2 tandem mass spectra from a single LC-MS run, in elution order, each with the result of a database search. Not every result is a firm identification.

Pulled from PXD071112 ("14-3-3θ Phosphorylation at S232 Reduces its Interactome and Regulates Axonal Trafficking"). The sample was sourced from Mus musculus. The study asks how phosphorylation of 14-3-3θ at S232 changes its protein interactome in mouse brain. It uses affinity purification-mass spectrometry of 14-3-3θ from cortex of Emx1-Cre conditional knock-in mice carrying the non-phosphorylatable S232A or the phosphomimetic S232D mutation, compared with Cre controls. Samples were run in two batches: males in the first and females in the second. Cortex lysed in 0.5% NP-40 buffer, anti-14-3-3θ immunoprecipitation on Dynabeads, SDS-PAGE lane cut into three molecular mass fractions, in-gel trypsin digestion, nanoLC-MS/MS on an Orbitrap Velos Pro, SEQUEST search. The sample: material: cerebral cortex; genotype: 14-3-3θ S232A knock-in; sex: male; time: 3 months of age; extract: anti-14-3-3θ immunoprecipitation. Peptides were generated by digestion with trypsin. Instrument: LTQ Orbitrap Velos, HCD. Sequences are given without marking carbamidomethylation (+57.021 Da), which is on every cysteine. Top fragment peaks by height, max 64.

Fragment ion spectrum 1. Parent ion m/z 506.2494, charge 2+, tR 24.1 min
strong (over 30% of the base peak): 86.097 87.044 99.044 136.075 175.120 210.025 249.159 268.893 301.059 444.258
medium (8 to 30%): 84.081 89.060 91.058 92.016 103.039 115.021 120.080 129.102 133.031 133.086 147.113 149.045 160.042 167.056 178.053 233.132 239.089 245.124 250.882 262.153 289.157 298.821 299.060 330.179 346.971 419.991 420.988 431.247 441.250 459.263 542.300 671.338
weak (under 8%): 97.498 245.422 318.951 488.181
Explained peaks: none made
Ranking: none found

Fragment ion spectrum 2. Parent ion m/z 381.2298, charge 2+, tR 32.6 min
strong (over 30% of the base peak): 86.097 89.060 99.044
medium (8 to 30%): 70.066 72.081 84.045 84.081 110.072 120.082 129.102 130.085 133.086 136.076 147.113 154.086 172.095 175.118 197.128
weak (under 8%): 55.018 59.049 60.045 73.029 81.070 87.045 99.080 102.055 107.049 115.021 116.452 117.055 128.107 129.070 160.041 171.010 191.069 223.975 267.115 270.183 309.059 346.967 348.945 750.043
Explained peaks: none made
Ranking: no confident match